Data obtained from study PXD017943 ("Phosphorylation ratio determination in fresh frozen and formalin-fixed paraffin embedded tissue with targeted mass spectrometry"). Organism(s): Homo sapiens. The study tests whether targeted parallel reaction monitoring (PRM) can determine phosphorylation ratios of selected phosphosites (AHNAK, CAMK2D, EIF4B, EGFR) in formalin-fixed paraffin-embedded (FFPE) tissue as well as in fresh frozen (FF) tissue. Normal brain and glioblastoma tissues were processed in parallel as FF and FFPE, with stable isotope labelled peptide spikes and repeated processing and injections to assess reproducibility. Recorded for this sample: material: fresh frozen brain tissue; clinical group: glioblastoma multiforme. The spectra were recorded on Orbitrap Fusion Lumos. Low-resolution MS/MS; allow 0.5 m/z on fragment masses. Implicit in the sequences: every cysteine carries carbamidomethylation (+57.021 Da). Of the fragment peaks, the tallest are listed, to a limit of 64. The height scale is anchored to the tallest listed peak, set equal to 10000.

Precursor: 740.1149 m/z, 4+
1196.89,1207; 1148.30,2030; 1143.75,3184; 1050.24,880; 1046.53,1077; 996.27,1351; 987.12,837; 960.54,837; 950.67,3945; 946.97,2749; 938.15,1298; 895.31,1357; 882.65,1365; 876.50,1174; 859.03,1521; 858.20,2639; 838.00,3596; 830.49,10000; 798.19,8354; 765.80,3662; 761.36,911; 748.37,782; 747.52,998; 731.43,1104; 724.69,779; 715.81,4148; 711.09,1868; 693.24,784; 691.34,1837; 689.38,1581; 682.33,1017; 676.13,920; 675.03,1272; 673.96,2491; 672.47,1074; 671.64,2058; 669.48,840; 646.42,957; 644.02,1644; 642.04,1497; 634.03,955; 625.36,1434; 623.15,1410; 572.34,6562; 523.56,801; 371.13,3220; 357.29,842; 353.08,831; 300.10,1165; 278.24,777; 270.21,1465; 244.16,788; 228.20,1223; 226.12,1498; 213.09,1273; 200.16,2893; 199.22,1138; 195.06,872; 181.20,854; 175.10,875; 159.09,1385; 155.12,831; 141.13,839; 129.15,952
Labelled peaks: [(175.10, "y1 +R"), (646.42, "y5"), (747.52, "y6 +T"), (876.50, "y7 +E"), (1046.53, "y9 +GL"), (1143.75, "y10 +P"), (572.34, "y10++"), (724.69, "y13++ +APH"), (838.00, "y15++ +PE"), (950.67, "y17++ +PK"), (1050.24, "y19++ +AQ"), (1148.30, "y21++ +PV"), (765.80, "y21+++"), (1196.89, "y22++ +P"), (798.19, "y22+++"), (159.09, "b2 +AS"), (141.13, "b2-H2O"), (371.13, "b4-H3PO4"), (761.36, "b8-H3PO4"), (960.54, "b10-H3PO4"), (642.04, "b13-H3PO4++"), (830.49, "y23+++ or b16-H2O++"), (715.81, "precursor-H3PO4++++")]
Peptide: ASET(+79.97)PPPVAQPKPEAPHPGLETTLQER
Confidence in the match: 85%
Not ruled out: AS(+79.97)ETPPPVAQPKPEAPHPGLETTLQER, probability 10%
These differ only in where the modification sits.
PTMs: phosphorylation on T4 | Formula: C126H202N35O45P | Calculated mass: 2956.4332 Da | Precursor mass error: -0.9 ppm | Intensity explained: 53% | Bond coverage: 13 of 26 | Protein match: Coiled-coil and C2 domain-containing protein 1A (CC2D1A, Q6P1N0) | Location: 117-143 | Order not fixed by the main ion series: A1-S2, E3-P5, P7-V8, A9-Q10, P11-K12, P13-E14, A15-H17, G19-L20, T23-E26